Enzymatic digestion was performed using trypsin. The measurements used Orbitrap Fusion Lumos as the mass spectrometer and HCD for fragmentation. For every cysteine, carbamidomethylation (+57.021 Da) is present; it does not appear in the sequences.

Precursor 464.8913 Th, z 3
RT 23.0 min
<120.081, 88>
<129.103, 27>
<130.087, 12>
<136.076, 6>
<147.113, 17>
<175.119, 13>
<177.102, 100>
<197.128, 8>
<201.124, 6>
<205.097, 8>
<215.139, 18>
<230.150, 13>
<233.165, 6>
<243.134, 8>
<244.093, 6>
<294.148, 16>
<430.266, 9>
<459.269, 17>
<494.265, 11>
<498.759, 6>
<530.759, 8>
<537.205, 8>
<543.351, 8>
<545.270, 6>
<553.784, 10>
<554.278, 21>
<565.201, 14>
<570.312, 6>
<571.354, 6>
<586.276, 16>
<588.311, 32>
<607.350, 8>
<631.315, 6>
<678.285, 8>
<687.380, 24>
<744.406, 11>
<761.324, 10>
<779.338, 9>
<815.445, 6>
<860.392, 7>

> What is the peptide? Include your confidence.
GFQDNSHLTVM[+15.9949]K [0.99]

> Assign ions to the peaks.
147.113 -> y(1) +K, 294.148 -> y(2) +M[+15.9949], 494.265 -> y(4) +TV, 607.350 -> y(5) +L, 744.406 -> y(6) +H, 530.759 -> y(9)++ +DNS, 205.097 -> b(2) +GF, 129.103 -> y(1)-H2O, 130.087 -> y(1)-NH3, 230.150 -> y(2)-CH4SO, 430.266 -> y(4)-CH4SO, 543.351 -> y(5)-CH4SO, 498.759 -> y(9)-CH4SO++, 586.276 -> y(10)-NH3++, 177.102 -> a(2), 197.128 -> int. LT-H2O, 201.124 -> int. TV, 215.139 -> int. LT, 244.093 -> int. QD, 120.081 -> Imm-F